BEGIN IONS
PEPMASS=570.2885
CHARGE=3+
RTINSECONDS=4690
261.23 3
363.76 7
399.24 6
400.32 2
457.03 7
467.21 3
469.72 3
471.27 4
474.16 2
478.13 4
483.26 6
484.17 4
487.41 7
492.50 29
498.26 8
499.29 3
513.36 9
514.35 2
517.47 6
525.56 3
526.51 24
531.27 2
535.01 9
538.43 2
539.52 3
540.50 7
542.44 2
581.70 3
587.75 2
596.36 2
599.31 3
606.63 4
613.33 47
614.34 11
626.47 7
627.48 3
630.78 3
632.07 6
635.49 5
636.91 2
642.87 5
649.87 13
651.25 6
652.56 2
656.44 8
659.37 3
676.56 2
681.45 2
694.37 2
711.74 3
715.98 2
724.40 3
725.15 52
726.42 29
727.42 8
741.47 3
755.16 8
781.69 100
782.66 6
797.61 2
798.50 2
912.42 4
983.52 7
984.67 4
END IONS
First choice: DGKLVIDGNAIDVHNE
Confidence in the match: very strong, 99%
Other contenders: none in contention
Formula: C72H117N21O27; Calculated monoisotopic mass: 1707.8428 Da; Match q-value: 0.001; From protein: Glyceraldehyde-3-phosphate dehydrogenase 1 (tdh1, P78958); Protein positions: 64-79; Measured neutral mass: 1707.844 Da; Cleavage: one end was not made by the enzyme; Residues whose order the peaks leave open: D1-V5, N9-A10, H14-N15
Labelled peaks: 399.24 -> y_3, 492.50 -> b_10^2, 498.26 -> y_4, 499.29 -> y_4+i, 513.36 -> b_5, 514.35 -> b_5+i, 542.44 -> y_10^2, 613.33 -> y_5, 614.34 -> y_5+i, 626.47 -> b_6, 627.48 -> b_6+i, 726.42 -> y_6, 727.42 -> y_6+i, 741.47 -> b_7, 781.69 -> b_15^2, 798.50 -> b_8, 983.52 -> b_10, 984.67 -> b_10+i

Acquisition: The sample was obtained from Schizosaccharomyces pombe OY26. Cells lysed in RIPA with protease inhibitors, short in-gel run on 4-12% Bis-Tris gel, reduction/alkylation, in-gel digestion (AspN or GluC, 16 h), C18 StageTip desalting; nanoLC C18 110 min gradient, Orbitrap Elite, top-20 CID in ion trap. Sample details: strain: oy26; material: whole cell lysate; extract: in-gel digest with GluC. Enzyme used for proteolysis: Glu-C. Mass spectrometer: LTQ Orbitrap Elite. Fragmentation method: CID. MS2 resolution: low (0.5 m/z tolerance).